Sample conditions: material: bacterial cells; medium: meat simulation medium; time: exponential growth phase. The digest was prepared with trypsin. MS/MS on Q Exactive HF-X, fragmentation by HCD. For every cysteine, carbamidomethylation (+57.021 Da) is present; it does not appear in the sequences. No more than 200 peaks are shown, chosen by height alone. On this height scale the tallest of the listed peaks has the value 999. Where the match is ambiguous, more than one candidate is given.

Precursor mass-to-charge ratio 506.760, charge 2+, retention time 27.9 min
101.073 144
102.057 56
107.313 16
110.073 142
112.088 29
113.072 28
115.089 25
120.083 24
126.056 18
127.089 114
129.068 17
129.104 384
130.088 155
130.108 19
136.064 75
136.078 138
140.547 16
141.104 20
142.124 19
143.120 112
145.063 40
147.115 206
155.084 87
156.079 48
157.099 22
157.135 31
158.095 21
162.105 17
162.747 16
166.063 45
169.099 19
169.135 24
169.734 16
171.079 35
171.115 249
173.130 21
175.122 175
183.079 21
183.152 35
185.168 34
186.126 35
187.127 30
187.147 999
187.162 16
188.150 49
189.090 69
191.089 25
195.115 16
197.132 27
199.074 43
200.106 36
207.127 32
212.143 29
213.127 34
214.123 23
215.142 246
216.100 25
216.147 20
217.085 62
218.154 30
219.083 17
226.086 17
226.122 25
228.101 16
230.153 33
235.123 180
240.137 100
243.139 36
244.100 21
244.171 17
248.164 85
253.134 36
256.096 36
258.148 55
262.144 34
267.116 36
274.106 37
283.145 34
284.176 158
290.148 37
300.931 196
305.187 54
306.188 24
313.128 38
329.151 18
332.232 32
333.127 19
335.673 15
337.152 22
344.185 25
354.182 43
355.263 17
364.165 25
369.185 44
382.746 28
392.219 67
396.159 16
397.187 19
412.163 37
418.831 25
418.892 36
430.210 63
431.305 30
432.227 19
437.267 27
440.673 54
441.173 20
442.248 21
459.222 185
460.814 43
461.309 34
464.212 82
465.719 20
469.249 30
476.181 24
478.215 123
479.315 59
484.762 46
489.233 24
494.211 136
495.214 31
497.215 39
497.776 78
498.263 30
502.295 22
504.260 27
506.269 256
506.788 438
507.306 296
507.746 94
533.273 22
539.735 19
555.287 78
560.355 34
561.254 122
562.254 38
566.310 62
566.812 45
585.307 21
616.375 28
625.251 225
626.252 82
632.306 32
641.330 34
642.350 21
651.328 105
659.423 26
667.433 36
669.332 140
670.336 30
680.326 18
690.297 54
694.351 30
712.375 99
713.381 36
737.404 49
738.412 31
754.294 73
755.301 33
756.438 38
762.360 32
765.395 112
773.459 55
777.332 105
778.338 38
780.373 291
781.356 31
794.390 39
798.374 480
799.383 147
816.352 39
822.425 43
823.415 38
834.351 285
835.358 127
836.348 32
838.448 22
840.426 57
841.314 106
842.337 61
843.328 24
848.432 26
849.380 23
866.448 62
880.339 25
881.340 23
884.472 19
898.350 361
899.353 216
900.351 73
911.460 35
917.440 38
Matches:
* TLENYSSAK | confident
Intensity explained: 26%; Backbone bonds with an ion: 8 of 8; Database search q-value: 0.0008; Source protein: DNA-directed RNA polymerase subunit omega (rpoZ, A0A291KIU7); Location: 39-47; Organism: Brochothrix thermosphacta; Termini: one end was not made by the enzyme
What each peak is: 147.115 [y_1 +K]; 218.154 [y_2 +A]; 305.187 [y_3 +S]; 392.219 [y_4 +S]; 555.287 [y_5 +Y]; 669.332 [y_6 +N]; 798.374 [y_7 +E]; 911.460 [y_8 +L]; 215.142 [b_2 +TL]; 344.185 [b_3 +E]; 129.104 [y_1-H2O]; 130.088 [y_1-NH3]; 781.356 [y_7-NH3]; 197.132 [b_2-H2O]; 849.380 [b_8-NH3]; 187.147 [a_2]; 102.057 [immonium E]; 136.078 [immonium Y]; 130.108 [y_1-H2O+i]; 188.150 [a_2+i]; 216.147 [b_2+i]; 306.188 [y_3+i]; 670.336 [y_6+i]; 799.383 [y_7+i]